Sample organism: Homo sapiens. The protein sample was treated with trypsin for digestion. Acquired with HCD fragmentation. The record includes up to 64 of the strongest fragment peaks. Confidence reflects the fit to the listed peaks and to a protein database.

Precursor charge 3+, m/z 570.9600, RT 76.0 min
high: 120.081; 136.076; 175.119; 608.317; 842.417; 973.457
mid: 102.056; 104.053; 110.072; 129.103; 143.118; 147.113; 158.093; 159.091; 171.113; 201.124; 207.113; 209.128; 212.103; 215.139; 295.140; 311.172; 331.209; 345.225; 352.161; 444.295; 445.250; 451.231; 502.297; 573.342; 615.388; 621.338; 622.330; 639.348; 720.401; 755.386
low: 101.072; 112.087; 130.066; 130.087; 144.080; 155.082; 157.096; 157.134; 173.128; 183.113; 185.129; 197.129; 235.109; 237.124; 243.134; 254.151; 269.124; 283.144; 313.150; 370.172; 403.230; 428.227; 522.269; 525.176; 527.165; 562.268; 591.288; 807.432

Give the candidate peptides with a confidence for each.
* VAVGPNTVMSFYNGVR [0.99]

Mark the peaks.
y1+: 175.119
y3+: 331.209
y4+: 445.250
y5+: 608.317
y6+: 755.386
y7+: 842.417
y8+: 973.457
b2+: 171.113
b7+: 639.348
y1-NH3+: 158.093
y4-NH3+: 428.227
y5-NH3+: 591.288
b7-H2O+: 621.338
b8-H2O+: 720.401
a2+: 143.118
int(VG-CO): 129.103
int(GP): 155.082
int(VG): 157.096
int(TV-CO): 173.128
int(TV-H2O): 183.113
int(TV): 201.124
int(SF-CO): 207.113
int(PN): 212.103
int(SF): 235.109
int(VGP): 254.151
int(GPN): 269.124
int(PNT-H2O): 295.140
int(PNT): 313.150
int(GPNT): 370.172
immonium M: 104.053
immonium R-NH3: 112.087
immonium F: 120.081
immonium Y: 136.076

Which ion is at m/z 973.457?
The m/z 973.457 peak is y8+, meaning the last 8 residues (MSFYNGVR), charge 1+.

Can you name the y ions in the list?
y1, y3, y4, y5, y6, y7 and y8.

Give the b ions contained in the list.
b2 and b7.